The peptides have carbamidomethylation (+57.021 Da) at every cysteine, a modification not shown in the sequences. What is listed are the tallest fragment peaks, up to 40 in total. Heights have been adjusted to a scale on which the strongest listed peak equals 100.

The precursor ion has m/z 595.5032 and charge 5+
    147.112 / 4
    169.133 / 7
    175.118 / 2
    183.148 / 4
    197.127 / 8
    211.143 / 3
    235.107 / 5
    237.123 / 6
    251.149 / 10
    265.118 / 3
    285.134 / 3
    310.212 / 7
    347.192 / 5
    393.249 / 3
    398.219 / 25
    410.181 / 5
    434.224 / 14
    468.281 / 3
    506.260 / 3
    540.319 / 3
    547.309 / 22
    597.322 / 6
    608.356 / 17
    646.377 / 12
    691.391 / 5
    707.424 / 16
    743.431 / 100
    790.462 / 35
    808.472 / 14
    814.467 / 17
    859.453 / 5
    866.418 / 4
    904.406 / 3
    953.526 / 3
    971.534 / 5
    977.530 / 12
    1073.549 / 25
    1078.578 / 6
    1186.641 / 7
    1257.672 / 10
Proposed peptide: GPLRPNHSVDLALSAIYQHGPEDFPDK (confidence 90%)
Chemical formula: C133H201N37O41
Calculated monoisotopic mass: 2972.4781 Da
Share of listed intensity explained: 13%
Bond coverage: 7 of 26
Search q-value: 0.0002
Order taken from the database: G1-S8, V9-D10, L13-H19, G20-D23, F24-D26
Annotation:
    147.112 / 4 (y1)
    169.133 / 7 (?)
    175.118 / 2 (?)
    183.148 / 4 (?)
    197.127 / 8 (?)
    211.143 / 3 (?)
    235.107 / 5 (?)
    237.123 / 6 (?)
    251.149 / 10 (?)
    265.118 / 3 (?)
    285.134 / 3 (?)
    310.212 / 7 (?)
    347.192 / 5 (?)
    393.249 / 3 (?)
    398.219 / 25 (?)
    410.181 / 5 (?)
    434.224 / 14 (?)
    468.281 / 3 (?)
    506.260 / 3 (y4)
    540.319 / 3 (?)
    547.309 / 22 (?)
    597.322 / 6 (?)
    608.356 / 17 (?)
    646.377 / 12 (?)
    691.391 / 5 (?)
    707.424 / 16 (?)
    743.431 / 100 (?)
    790.462 / 35 (?)
    808.472 / 14 (?)
    814.467 / 17 (?)
    859.453 / 5 (b8)
    866.418 / 4 (?)
    904.406 / 3 (y8)
    953.526 / 3 (?)
    971.534 / 5 (?)
    977.530 / 12 (?)
    1073.549 / 25 (b10)
    1078.578 / 6 (?)
    1186.641 / 7 (b11)
    1257.672 / 10 (b12)
Looks chimeric with: IHFPLVTYAPVISAEK (3+), giving 251.149 (b2), 347.192 (y3), 398.219 (b3), 434.224 (y4), 547.309 (y5), 608.356 (b5), 646.377 (y6), 707.424 (b6), 743.431 (y7), 808.472 (b7), 814.467 (y8), 971.534 (b8), 977.530 (y9), 1078.578 (y10)

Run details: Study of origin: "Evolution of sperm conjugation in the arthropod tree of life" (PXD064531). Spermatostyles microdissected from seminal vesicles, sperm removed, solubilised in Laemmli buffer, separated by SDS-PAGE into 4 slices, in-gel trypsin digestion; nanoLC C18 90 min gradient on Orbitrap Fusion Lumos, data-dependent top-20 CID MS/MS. Recorded for this sample: organism: Cuerna striata; material: spermatostyles (pooled from several males); extract: SDS-PAGE gel slice, in-gel tryptic digest; fraction: gel slice 4. The enzyme used for digestion was trypsin. The data come from Orbitrap Fusion Lumos.